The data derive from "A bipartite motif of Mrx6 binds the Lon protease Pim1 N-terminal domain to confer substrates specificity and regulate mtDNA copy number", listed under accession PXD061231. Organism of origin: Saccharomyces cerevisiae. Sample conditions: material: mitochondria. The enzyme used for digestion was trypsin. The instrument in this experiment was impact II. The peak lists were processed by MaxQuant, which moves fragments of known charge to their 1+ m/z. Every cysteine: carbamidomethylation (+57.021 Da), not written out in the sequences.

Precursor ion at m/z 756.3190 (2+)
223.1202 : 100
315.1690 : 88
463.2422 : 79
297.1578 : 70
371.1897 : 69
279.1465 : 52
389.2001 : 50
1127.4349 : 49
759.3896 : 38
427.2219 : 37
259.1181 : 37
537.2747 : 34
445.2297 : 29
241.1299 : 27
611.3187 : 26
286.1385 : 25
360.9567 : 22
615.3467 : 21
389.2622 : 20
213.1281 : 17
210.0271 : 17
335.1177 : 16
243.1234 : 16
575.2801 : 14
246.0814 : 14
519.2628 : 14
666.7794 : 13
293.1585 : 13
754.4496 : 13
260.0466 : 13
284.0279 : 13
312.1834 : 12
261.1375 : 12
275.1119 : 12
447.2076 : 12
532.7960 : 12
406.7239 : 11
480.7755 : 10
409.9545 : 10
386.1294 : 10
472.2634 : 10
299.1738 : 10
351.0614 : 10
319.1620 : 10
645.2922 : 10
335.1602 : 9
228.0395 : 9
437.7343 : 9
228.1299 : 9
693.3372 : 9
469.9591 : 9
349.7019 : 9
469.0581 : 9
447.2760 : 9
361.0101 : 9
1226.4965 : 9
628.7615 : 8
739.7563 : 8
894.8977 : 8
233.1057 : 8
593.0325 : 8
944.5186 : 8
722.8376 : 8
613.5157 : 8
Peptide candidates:
#1 ADVVCCTCVGAGDK, low, 60%
#2 something else, low, 40%
Labelled peaks: 286.1385 [b3] | 319.1620 [y3] | 1127.4349 [y10] | 1226.4965 [y11]